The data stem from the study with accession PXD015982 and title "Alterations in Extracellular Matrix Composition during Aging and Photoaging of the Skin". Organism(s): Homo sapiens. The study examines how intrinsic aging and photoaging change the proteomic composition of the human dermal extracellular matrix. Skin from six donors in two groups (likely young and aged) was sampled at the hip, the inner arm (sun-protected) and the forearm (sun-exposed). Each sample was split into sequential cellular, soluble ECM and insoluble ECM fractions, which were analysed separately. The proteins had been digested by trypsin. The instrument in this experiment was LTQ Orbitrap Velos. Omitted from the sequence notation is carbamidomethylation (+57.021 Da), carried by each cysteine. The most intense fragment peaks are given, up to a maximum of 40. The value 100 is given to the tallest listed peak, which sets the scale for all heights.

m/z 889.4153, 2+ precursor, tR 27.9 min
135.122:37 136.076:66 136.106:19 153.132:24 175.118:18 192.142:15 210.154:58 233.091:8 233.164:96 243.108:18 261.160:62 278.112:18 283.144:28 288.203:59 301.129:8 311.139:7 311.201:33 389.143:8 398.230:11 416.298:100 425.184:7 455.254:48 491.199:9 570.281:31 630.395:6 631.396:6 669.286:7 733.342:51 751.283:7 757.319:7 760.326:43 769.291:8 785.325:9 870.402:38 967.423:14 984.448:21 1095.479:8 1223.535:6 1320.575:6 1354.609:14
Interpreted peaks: 233.164 is a2, 136.076 is Imm-Y, 261.160 is b2, 210.154 is y2, 733.342 is y7, 455.254 is y5, 870.402 is y8, 135.122 is y1-H2O, 311.201 is y3, 570.281 is y6, 283.144 is FY-CO internal, 153.132 is y1, 984.448 is y9, 136.106 is y1-NH3, 278.112 is YN internal, 243.108 is NQ internal, 192.142 is y2-H2O, 967.423 is y9-NH3, 1354.609 is y12, 398.230 is y4, 1095.479 is y10-NH3, 301.129 is HY internal, 669.286 is y12-NH3²⁺, 425.184 is FYN internal, 311.139 is FY internal, 1223.535 is y11-NH3
ID: IFYNQQNHYDGSTGK[Label:13C(6)]
Assignment confidence: confident, 99%
Mods: a heavy SILAC label on K15
Formula: C72[13C]6H110N22O26
Calculated mass: 1776.8163 Da
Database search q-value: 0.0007
Protein match: Adiponectin (ADIPOQ, Q15848)
Residues: 135-149
Organism: Homo sapiens
Neutral mass: 1776.816 Da
Order not shown by the fragments: I1-F2, N4-Q6